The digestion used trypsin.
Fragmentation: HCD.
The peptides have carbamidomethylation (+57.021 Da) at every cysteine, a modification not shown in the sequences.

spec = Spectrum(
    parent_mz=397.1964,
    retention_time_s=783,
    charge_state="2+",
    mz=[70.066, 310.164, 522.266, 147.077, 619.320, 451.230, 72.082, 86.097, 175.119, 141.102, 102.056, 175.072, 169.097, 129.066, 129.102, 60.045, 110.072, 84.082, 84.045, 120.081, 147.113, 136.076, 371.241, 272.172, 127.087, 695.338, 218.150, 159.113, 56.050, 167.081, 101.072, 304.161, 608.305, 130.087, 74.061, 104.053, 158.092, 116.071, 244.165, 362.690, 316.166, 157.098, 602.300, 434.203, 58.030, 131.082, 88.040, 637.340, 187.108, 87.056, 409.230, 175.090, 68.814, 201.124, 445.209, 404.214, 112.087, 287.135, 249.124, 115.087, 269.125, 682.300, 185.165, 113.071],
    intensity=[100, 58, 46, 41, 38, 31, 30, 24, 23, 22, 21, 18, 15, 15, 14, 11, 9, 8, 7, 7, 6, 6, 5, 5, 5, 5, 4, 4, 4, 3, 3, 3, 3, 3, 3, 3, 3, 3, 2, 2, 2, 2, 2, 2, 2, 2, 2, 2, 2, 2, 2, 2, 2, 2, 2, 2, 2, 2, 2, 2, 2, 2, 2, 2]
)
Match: SSPAFER (high, 99%)
Modified residues: none
Share of listed intensity explained: 69%
Bond coverage: 5 of 6
Peptide ends: one end was not made by the enzyme
Order not shown by the fragments: none
Identified fragments:
70.066  imm. P
310.164  y5++
522.266  y4
147.077  a2
619.320  y5
451.230  y3
175.119  y1
141.102  PA-CO internal
102.056  imm. E
175.072  b2
169.097  PA internal
60.045  a1
84.045  imm. E-H2O
120.081  imm. F
304.161  y2
158.092  y1-NH3
316.166  PAF internal
602.300  y5-NH3
434.203  y3-NH3
445.209  PAFE internal
112.087  imm. R-NH3
287.135  y2-NH3